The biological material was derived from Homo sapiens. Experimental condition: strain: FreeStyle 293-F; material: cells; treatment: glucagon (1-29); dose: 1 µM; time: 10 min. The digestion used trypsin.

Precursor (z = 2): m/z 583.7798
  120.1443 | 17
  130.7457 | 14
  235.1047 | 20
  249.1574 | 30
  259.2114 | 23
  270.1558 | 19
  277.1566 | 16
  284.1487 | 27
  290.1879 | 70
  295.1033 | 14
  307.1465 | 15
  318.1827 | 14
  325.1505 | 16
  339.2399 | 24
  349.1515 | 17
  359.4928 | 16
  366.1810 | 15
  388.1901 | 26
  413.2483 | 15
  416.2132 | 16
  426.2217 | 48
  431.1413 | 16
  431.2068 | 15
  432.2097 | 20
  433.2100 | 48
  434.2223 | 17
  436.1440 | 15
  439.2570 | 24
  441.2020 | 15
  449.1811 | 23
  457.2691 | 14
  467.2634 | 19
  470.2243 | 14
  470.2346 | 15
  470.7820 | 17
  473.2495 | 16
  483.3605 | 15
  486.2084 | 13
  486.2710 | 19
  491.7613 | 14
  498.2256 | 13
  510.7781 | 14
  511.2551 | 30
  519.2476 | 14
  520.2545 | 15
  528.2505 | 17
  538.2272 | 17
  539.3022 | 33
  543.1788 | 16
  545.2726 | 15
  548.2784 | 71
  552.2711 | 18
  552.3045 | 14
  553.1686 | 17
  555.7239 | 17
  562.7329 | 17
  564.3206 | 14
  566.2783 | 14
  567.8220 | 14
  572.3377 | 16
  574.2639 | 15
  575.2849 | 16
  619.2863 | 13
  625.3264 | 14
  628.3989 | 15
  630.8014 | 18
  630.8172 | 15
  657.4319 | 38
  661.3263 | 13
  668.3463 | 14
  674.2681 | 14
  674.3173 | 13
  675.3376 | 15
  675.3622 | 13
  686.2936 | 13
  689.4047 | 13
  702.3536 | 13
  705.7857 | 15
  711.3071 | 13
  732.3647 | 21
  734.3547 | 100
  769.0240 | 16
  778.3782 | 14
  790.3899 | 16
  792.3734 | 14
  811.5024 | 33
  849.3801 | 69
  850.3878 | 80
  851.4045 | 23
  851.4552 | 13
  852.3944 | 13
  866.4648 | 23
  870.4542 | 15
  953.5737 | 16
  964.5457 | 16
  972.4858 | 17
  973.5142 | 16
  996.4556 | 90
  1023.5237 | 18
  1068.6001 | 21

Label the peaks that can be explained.
734.3547 (y6) | 996.4556 (y8) | 548.2784 (y5) | 290.1879 (a2) | 849.3801 (y7) | 433.2100 (b3) | 449.1811 (int. FDW) | 318.1827 (b2) | 619.2863 (b4)

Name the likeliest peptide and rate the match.
(+57.02)-LFDWANTSR, 0.85; alternatively none of these, 0.15